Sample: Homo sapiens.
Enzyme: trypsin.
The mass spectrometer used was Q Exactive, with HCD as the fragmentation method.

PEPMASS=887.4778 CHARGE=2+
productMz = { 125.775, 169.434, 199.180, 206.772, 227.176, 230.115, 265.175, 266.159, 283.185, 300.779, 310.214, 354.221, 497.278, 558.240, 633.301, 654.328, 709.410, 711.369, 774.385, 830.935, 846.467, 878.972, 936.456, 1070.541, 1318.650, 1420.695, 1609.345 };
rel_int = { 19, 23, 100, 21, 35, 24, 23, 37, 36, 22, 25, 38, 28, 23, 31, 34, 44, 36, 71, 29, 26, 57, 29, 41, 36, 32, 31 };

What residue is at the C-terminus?
K, lysine.

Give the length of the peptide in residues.
Its length is 15 residues.

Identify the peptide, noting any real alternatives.
1. LITQTFSHHNQLAQK[+8.0142]: 0.99

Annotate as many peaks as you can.
a2 199.180, y13^2+ 774.385, p-NH3^2+ 878.972, y6 709.410, y9 1070.541, y3 354.221, y2-NH3 266.159, y11 1318.650, y2 283.185, b2 227.176, b11^2+ 654.328, y14^2+ 830.935, y7 846.467, b3-H2O 310.214, internal-TQ 230.115, y2-H2O 265.175

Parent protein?
Nuclear migration protein nudC (NUDC, Q9Y266), residues 54 to 68.

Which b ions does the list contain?
b2 and b11.